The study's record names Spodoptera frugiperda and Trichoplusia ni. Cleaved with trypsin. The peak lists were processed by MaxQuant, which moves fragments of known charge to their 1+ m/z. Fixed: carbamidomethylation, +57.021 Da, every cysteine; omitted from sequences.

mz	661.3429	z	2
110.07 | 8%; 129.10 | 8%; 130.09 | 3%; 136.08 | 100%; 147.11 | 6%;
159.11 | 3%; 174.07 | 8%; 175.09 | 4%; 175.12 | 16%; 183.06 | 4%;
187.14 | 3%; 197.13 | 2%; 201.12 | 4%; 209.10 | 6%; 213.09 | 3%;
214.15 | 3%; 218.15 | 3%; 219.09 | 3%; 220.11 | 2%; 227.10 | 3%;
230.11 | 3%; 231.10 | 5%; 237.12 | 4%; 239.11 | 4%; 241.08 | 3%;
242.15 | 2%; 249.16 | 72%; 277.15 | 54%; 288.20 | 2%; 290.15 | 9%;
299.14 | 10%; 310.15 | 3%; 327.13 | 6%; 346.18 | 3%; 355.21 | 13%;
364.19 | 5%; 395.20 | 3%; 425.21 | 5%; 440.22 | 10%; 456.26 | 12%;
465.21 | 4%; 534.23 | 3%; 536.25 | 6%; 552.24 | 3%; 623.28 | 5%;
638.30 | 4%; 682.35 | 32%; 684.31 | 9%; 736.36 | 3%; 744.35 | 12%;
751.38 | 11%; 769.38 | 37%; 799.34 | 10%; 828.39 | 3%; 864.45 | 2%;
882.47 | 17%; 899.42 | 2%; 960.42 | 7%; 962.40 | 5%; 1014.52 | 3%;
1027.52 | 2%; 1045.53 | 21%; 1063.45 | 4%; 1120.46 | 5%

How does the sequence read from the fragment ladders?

The precursor, m/z 661.3429 with charge state 2+, has neutral mass 1320.671 Da.

From the C-terminus, the y series, with water plus one proton (19.018) as its origin:
y1 147.11: +128.09 = K
y2 218.15: +71.04 = A
y3 355.21: +137.06 = H
y4 456.26: +101.05 = T
y6 682.35: +226.09 = a mass that would fit E + P
y7 769.38: +87.03 = S
y8 882.47: +113.09 = L/I
y9 1045.53: +163.06 = Y
Last y -> MH+ (whole peptide): 276.15 = a mass that would fit L/I + Y

b series, N-terminal end first, starting from the mass of a proton (1.007):
b2 277.15: +276.14 = a mass that would fit L/I + Y
b3 440.22: +163.07 = Y

Combined: <276.14>YLS<226.09>THAK. These steps give only the mass of each gap. Leu and Ile weigh the same, so both are written L.

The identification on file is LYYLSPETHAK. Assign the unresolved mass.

276.14 Da is LY, whose residues add up to 276.147.
226.09 Da is PE, whose residues add up to 226.095.
Total: 1320.671 Da calculated, 1320.671 Da from the precursor.

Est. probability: 0.99
Identified fragments: 110.07 Imm-H, 129.10 y1-H2O, 130.09 y1-NH3, 136.08 Imm-Y, 147.11 y1, 201.12 y2-NH3, 209.10 int HA, 213.09 int ET-H2O, 218.15 y2, 231.10 int ET, 239.11 int TH, 249.16 a2, 277.15 b2, 299.14 int YY-CO, 310.15 int THA, 327.13 int YY, 346.18 int YLS-H2O, 355.21 y3, 364.19 int YLS, 440.22 b3, 456.26 y4, 465.21 int PETH, 536.25 int PETHA, 682.35 y6, 751.38 y7-H2O, 769.38 y7, 864.45 y8-H2O, 882.47 y8, 1027.52 y9-H2O, 1045.53 y9